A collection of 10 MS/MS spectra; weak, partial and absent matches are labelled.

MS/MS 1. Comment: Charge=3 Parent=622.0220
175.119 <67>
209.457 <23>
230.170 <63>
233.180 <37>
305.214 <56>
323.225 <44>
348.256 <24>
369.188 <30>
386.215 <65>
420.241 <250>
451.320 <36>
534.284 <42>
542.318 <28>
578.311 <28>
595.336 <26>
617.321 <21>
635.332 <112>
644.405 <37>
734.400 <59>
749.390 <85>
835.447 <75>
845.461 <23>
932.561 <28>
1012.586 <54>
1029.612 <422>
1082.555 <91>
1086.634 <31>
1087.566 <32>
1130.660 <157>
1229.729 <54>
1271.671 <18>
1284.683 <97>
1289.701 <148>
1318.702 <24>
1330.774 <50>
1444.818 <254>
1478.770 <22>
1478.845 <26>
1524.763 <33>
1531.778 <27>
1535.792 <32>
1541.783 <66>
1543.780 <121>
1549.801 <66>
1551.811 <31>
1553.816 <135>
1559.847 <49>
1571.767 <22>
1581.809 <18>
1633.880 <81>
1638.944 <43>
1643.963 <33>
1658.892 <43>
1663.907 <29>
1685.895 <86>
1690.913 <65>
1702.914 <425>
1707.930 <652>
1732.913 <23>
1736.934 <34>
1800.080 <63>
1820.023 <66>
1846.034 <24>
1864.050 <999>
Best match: (+304.21)-N(+0.98)NTVTPGGK(+304.21)PNR
Confidence: confident
Competing matches: -
Chemical formula: C67[13C]14H136N20[15N]4O25 | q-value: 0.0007 | From protein: Large ribosomal subunit protein eL33 (RPL35A, A0A9F3W0L4) | Protein's organism: Python bivittatus
Peaks accounted for: 175.119 y1, 305.214 whole tag, 369.188 y3-NH3, 386.215 y3, 420.241 b1, 534.284 b2, 617.321 b3-H2O, 635.332 b3, 644.405 int(K(+304.21)PN), 734.400 b4, 835.447 b5, 932.561 y6, 1012.586 y7-NH3, 1029.612 y7, 1130.660 y8, 1229.729 y9, 1330.774 y10, 1444.818 y11, 1478.845 b9, 1864.050 parent

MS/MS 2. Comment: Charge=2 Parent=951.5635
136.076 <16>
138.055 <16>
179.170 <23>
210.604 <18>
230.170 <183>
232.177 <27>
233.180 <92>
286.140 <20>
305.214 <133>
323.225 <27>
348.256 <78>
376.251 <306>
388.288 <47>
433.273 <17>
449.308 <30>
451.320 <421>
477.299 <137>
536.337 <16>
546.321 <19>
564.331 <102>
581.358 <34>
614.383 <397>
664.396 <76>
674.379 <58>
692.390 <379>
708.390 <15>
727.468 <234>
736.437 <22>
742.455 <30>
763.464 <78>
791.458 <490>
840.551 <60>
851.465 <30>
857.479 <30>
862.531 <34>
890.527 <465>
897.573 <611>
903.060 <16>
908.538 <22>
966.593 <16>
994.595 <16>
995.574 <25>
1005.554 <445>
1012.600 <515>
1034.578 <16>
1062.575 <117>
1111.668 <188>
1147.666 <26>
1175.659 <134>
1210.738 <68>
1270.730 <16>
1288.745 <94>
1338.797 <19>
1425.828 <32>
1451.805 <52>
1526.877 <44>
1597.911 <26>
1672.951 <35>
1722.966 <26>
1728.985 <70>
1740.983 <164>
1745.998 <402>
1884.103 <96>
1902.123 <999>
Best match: (+304.21)-ATSQVVN(+0.98)GIIYK(+304.21)
Confidence: confident
Competing matches: -
Chemical formula: C74[13C]14H146N16[15N]4O25 | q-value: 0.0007 | From protein: Kininogen-1-like (LOC112542810, A0A9F5IVD5) | Protein's organism: Python bivittatus
Peaks accounted for: 136.076 Y immonium, 286.140 int(N(+0.98)GI), 305.214 whole tag, 348.256 a1, 376.251 b1, 449.308 a2, 451.320 y1, 477.299 b2, 536.337 a3, 546.321 b3-H2O, 564.331 b3, 614.383 y2, 664.396 a4, 674.379 b4-H2O, 692.390 b4, 727.468 y3, 763.464 a5, 791.458 b5, 840.551 y4, 862.531 a6, 890.527 b6, 897.573 y5, 995.574 y6-NH3, 1005.554 b7, 1012.600 y6, 1034.578 a8, 1062.575 b8, 1111.668 y7, 1147.666 a9, 1175.659 b9, 1210.738 y8, 1270.730 b10-H2O, 1288.745 b10, 1338.797 y9, 1425.828 y10, 1451.805 b11, 1526.877 y11, 1902.123 parent

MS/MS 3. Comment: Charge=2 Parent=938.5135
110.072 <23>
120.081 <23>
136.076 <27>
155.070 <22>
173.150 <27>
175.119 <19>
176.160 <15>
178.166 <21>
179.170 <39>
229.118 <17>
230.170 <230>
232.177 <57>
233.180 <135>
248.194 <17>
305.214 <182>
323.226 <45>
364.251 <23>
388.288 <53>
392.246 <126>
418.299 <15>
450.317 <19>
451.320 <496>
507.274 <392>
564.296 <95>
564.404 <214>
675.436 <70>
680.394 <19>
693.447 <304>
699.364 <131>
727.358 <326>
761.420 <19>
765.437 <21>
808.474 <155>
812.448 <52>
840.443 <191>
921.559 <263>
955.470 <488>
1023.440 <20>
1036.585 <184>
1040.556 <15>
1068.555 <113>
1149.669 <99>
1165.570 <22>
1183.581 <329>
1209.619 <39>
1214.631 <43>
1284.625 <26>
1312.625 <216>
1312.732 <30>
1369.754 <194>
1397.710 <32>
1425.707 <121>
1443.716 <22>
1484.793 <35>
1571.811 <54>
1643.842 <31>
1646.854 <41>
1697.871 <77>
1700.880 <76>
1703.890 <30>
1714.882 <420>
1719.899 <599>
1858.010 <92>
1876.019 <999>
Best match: (+304.21)-SDGYIDLDELK(+304.21)
Confidence: confident
Competing matches: -
Chemical formula: C71[13C]14H136N14[15N]4O28 | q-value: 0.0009 | From protein: Calglandulin (TNNC1, A0A9F2R9L1) | Protein's organism: Python bivittatus | Peptide ends: one end was not made by the enzyme
Peaks accounted for: 136.076 Y immonium, 229.118 int(ID), 305.214 whole tag, 364.251 a1, 392.246 b1, 451.320 y1, 507.274 b2, 564.296 b3, 564.404 y2, 675.436 y3-H2O, 693.447 y3, 699.364 a4, 727.358 b4, 808.474 y4, 812.448 a5, 840.443 b5, 921.559 y5, 955.470 b6, 1036.585 y6, 1040.556 a7, 1068.555 b7, 1149.669 y7, 1165.570 b8-H2O, 1183.581 b8, 1284.625 a9, 1312.625 b9, 1312.732 y8, 1369.754 y9, 1397.710 a10, 1425.707 b10, 1484.793 y10, 1876.019 parent

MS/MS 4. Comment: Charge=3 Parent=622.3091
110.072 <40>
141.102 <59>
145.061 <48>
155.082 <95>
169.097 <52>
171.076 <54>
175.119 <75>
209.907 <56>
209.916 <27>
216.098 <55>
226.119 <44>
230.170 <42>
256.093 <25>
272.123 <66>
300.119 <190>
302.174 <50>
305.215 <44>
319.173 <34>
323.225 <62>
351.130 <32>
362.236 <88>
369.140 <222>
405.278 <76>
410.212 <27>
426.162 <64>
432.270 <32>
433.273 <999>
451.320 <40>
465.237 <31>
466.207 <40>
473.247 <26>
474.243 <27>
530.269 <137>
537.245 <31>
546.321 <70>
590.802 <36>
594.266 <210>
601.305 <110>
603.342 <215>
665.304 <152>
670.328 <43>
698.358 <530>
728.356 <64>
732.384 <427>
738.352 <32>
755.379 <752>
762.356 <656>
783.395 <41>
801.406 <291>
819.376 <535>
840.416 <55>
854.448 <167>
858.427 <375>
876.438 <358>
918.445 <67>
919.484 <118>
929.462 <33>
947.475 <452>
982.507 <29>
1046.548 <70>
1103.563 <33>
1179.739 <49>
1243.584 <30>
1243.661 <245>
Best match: (+304.21)-GAP(+15.99)GESGAVGPAGAM(+15.99)GSR
Confidence: probable
Competing matches: -
Chemical formula: C69[13C]7H126N22[15N]2O28S | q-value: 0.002 | From protein: Collagen alpha-2(I) chain isoform X1 (COL1A2, A0A9F2Q3R5) | Protein's organism: Python bivittatus
Peaks accounted for: 141.102 int(PA-CO), 145.061 int(SG), 155.082 int(GP), 169.097 int(PA), 171.076 int(P(+15.99)G), 175.119 y1, 216.098 int(SGA), 226.119 int(GPA), 300.119 int(P(+15.99)GE), 305.215 whole tag, 319.173 y3, 362.236 b1, 405.278 a2, 433.273 b2, 466.207 y4, 473.247 y5-CH4SO, 530.269 y6-CH4SO, 537.245 y5, 546.321 b3, 594.266 y6, 601.305 y7-CH4SO, 603.342 b4, 665.304 y7, 698.358 y8-CH4SO, 732.384 b5, 755.379 y9-CH4SO, 762.356 y8, 801.406 b6-H2O, 819.376 y9, 854.448 y10-CH4SO, 858.427 b7-H2O, 876.438 b7, 918.445 y10, 919.484 a8, 929.462 b8-H2O, 947.475 b8, 982.507 y12-CH4SO, 1046.548 b9, 1103.563 b10

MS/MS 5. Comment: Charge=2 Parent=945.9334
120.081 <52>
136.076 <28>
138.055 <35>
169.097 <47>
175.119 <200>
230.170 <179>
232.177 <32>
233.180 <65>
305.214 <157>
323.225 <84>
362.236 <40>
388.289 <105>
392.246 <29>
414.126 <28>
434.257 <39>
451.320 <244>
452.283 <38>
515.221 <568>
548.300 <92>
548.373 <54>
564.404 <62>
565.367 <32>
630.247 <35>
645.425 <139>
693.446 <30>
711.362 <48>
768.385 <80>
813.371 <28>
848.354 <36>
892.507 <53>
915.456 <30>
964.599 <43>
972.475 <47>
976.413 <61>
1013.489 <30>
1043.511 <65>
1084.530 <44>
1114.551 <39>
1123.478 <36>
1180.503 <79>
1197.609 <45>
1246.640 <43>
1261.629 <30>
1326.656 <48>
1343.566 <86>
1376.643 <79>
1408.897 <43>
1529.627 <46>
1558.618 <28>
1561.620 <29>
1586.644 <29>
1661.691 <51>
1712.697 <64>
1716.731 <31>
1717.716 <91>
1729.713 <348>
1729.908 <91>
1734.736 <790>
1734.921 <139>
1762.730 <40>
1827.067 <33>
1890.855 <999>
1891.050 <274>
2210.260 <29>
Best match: (+304.21)-GGEYGFGAAFDAD(-18.01)GDR
Confidence: possible
Competing matches: (+304.21)-GGEYGFGAAFDADGD(-18.01)R [possible]
From protein: Phosphoglucomutase-like protein 5 (PGM5, A0A9F2WHC1) | Protein's organism: Python bivittatus
Peaks accounted for for the leading candidate: 120.081 F immonium, 136.076 Y immonium, 175.119 y1, 305.214 whole tag, 362.236 b1, 515.221 y5, 548.300 b3, 630.247 y6, 711.362 b4, 768.385 b5, 848.354 y8, 915.456 b6, 972.475 b7, 976.413 y10, 1043.511 b8, 1114.551 b9, 1123.478 y11, 1180.503 y12, 1261.629 b10, 1343.566 y13, 1376.643 b11, 1529.627 y15, 1890.855 parent

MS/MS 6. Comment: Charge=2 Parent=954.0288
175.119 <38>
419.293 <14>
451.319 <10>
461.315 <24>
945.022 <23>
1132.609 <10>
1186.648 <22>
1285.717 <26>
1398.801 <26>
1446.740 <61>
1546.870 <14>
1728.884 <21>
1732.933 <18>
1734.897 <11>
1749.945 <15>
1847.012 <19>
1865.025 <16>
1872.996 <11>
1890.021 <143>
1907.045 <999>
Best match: (+304.21)-RPSENLGQVLFGER as its M+1 isotope
Confidence: probable
Competing matches: -
Chemical formula: C77[13C]7H137N23[15N]2O25 | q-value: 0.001
Peaks accounted for: 175.119 y1, 461.315 b1, 945.022 parent-NH3++, 1132.609 y10, 1186.648 b8, 1285.717 b9, 1398.801 b10

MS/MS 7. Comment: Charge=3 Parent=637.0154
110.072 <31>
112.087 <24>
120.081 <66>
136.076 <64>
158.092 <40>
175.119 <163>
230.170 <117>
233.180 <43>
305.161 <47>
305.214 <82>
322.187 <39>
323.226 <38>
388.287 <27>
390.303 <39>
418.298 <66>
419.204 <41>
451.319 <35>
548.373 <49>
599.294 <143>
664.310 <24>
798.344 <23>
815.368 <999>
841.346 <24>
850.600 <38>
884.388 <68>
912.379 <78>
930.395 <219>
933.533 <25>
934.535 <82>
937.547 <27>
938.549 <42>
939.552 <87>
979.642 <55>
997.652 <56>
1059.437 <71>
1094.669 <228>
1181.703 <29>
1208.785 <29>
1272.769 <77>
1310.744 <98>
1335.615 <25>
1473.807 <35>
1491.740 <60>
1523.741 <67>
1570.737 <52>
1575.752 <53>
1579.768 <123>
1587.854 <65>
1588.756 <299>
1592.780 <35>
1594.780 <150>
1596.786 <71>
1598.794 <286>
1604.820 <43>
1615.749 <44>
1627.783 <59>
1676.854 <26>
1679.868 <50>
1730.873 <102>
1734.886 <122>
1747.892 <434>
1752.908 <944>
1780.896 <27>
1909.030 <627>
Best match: (+304.21)-LK(+304.21)EN(+0.98)SEYNFR
Confidence: confident
Competing matches: -
Chemical formula: C73[13C]14H135N17[15N]4O26 | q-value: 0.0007 | From protein: Titin (TTN, A0A9F5I8Y1) | Protein's organism: Python bivittatus
Peaks accounted for: 112.087 R-NH3 immonium, 120.081 F immonium, 136.076 Y immonium, 158.092 y1-NH3, 175.119 y1, 305.161 y2-NH3, 305.214 whole tag, 322.187 y2, 390.303 a1, 418.298 b1, 419.204 y3-NH3, 599.294 y4, 798.344 y6-NH3, 815.368 y6, 850.600 b2, 912.379 y7-H2O, 930.395 y7, 979.642 b3, 1059.437 y8, 1094.669 b4, 1181.703 b5, 1310.744 b6, 1473.807 b7, 1491.740 y9, 1587.854 b8, 1909.030 parent

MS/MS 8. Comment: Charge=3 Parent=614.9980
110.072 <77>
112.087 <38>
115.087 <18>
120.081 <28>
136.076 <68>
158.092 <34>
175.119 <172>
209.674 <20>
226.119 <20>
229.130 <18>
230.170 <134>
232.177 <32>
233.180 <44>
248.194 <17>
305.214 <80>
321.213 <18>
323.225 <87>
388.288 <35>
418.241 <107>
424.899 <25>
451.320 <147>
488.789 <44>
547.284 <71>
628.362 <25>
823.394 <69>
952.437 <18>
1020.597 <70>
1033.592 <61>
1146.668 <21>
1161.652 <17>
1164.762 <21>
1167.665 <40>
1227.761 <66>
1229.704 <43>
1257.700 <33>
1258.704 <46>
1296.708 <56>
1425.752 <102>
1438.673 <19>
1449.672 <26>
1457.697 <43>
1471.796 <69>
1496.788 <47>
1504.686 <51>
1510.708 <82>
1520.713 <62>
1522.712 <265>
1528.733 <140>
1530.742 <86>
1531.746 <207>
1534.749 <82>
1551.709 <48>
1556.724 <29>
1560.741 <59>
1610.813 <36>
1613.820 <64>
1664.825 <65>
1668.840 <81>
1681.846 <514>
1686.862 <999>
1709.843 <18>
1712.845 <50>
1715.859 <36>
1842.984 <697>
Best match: (+304.21)-D(-18.01)GK(+304.21)EFEEATAR
Confidence: probable
Competing matches: -
Chemical formula: C68[13C]14H129N17[15N]4O26 | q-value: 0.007 | From protein: Titin (TTN, A0A9F5I8Y1) | Protein's organism: Python bivittatus
Peaks accounted for: 112.087 R-NH3 immonium, 120.081 F immonium, 158.092 y1-NH3, 175.119 y1, 229.130 y2-NH3, 305.214 whole tag, 418.241 y4, 547.284 y5, 823.394 y7, 952.437 y8, 1020.597 b4, 1167.665 b5, 1296.708 b6, 1425.752 b7, 1496.788 b8, 1842.984 parent

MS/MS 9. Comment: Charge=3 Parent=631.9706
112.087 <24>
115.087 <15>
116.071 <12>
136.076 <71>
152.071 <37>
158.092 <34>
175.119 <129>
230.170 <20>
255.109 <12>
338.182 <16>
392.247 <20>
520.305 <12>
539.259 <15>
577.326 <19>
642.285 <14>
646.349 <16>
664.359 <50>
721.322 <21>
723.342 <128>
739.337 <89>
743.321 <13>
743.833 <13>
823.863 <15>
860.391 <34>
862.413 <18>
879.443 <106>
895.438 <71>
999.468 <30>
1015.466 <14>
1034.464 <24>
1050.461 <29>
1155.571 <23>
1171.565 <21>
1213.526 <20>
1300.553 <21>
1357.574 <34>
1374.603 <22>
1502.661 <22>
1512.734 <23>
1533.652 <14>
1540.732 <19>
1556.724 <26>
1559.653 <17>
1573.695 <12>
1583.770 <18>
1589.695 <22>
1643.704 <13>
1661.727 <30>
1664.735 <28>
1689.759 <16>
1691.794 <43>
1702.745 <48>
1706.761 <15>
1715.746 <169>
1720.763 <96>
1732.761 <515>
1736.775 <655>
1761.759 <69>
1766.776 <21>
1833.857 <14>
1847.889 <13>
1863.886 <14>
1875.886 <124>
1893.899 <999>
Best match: (+304.21)-SQGSYGDRP(+15.99)SGGSYR
Confidence: possible
Competing matches: -
Peaks accounted for: 112.087 R-NH3 immonium, 136.076 Y immonium, 158.092 y1-NH3, 175.119 y1, 338.182 y2, 392.247 b1, 520.305 b2, 539.259 y5, 577.326 b3, 646.349 b4-H2O, 664.359 b4, 721.322 y7-H2O, 739.337 y7, 743.321 y14-NH3++, 860.391 b14++, 895.438 y8, 999.468 b7, 1050.461 y10-NH3, 1155.571 b8, 1213.526 y11-NH3, 1300.553 y12-NH3, 1357.574 y13-NH3, 1374.603 y13, 1502.661 y14, 1556.724 b13, 1893.899 parent

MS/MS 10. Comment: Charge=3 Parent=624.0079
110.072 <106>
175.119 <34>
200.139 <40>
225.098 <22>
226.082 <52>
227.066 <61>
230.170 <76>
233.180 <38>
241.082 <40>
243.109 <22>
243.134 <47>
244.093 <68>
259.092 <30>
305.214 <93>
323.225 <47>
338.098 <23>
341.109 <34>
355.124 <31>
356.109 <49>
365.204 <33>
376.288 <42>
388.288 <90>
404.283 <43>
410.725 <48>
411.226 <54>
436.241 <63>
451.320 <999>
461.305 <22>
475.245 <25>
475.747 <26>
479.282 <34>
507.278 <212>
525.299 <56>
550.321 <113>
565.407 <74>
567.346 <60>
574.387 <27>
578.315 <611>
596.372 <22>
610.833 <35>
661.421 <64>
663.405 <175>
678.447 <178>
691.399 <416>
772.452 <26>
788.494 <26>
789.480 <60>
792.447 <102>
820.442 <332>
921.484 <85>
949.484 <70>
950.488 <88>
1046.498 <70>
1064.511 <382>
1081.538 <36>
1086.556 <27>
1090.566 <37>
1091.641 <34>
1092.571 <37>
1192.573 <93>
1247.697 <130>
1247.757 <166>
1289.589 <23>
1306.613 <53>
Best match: RHAAAALEEDQNIK(+304.21)
Confidence: confident
Competing matches: -
Chemical formula: C73[13C]7H133N23[15N]2O26 | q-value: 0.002 | From protein: Titin (TTN, A0A9F5I8Y1) | Protein's organism: Python bivittatus
Peaks accounted for: 110.072 H immonium, 241.082 int(EE-H2O), 243.109 int(QN), 243.134 int(LE), 244.093 int(DQ), 259.092 int(EE), 305.214 whole tag, 365.204 b3, 410.725 b8++, 436.241 b4, 451.320 y1, 475.245 b9++, 475.747 b9++ isotope, 479.282 a5, 507.278 b5, 550.321 a6, 578.315 b6, 661.421 y3-NH3, 663.405 a7, 678.447 y3, 691.399 b7, 788.494 y4-H2O, 789.480 y4-NH3, 792.447 a8, 820.442 b8, 921.484 a9, 949.484 b9, 1046.498 b10-H2O, 1064.511 b10, 1192.573 b11, 1289.589 b12-NH3, 1306.613 b12

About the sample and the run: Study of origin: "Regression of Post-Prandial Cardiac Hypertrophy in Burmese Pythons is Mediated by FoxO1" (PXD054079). The sample material stems from Python bivittatus. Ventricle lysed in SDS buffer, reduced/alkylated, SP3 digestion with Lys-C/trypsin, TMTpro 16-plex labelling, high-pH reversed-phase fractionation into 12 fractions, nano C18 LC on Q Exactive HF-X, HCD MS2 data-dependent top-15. Protease used: trypsin. For these measurements the instrument was Q Exactive HF-X. The peak lists were processed by MaxQuant, which moves fragments of known charge to their 1+ m/z.